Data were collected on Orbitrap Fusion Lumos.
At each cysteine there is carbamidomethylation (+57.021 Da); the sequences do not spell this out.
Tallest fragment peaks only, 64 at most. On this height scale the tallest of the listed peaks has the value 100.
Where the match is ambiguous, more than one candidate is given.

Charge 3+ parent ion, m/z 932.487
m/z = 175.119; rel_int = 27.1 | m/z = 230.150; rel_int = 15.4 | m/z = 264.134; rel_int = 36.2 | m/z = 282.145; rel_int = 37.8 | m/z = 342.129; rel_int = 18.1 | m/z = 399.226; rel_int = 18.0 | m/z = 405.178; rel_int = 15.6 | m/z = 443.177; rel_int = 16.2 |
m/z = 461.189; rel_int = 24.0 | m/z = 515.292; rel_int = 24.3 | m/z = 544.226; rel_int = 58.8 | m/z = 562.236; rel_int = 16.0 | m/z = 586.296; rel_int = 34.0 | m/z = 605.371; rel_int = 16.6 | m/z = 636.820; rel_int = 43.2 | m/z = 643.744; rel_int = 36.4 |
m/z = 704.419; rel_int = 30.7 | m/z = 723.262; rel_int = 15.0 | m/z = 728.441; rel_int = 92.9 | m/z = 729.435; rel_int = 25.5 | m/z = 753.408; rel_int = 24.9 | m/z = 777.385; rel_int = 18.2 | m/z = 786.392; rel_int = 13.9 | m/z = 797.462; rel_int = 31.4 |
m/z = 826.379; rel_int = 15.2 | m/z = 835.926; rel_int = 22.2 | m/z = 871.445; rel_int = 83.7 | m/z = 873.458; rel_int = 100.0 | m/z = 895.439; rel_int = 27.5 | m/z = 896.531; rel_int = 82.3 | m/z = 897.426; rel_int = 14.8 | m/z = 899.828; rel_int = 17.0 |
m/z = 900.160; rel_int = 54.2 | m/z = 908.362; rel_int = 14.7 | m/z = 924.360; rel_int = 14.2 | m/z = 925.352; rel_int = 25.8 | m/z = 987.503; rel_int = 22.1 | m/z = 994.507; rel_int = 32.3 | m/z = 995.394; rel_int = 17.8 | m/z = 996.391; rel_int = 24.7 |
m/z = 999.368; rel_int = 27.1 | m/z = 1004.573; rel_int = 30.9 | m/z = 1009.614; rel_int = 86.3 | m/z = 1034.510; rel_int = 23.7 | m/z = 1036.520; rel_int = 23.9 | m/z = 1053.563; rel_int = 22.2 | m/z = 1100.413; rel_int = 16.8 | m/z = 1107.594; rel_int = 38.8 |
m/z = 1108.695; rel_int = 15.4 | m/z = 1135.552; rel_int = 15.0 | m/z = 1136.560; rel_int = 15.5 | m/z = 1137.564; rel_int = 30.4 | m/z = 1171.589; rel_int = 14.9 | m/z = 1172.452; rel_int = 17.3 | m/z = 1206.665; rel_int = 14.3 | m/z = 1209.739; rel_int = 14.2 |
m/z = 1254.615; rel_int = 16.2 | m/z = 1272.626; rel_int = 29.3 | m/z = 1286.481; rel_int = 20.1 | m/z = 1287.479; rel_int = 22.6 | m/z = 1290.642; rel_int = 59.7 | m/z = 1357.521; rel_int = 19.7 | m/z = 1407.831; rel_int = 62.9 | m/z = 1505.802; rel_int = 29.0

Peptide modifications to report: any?
Yes. What should be reported: acetylation on the N-terminus and phosphorylation on S19.

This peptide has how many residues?
Peptide length = 25 residues.

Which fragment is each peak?
175.119: y1 | 728.441: y6 | 895.439: y7 | 994.507: y8 | 1107.594: y9 | 1206.665: y10 | 1505.802: y13 | 753.408: y13²⁺ | 1053.563: y19²⁺ | 461.189: b4 | 562.236: b5 | 987.503: b9 | 1290.642: b12 | 1034.510: b19²⁺ | 797.462: y7-H3PO4 | 896.531: y8-H3PO4 | 1009.614: y9-H3PO4 | 1209.739: y11-H3PO4 | 605.371: y11-H3PO4²⁺ | 1407.831: y13-H3PO4 | 704.419: y13-H3PO4²⁺ | 1004.573: y19-H3PO4²⁺ | 342.129: b3-H2O | 443.177: b4-H2O | 544.226: b5-H2O | 1171.589: b11-H2O | 586.296: b11-H2O²⁺ | 1272.626: b12-H2O | 636.820: b12-H2O²⁺ | 786.392: b15-H2O²⁺ | 835.926: b16-H2O²⁺ | 899.828: p-H3PO4³⁺ | 230.150: int TK | 399.226: int PSIT | 729.435: y6 M+1

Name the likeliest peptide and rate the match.
(ac)-STETTKPSITTTPTTVLVS(ph)PNTLKR
Chance of being right: 99%

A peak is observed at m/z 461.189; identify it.
The ion b4 gives the peak at m/z 461.189; it corresponds to the first 4 residues (STET), charge 1+.

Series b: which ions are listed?
b4, b5, b9, b12 and b19.

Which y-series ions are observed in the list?
y1, y6, y7, y8, y9, y10, y13 and y19.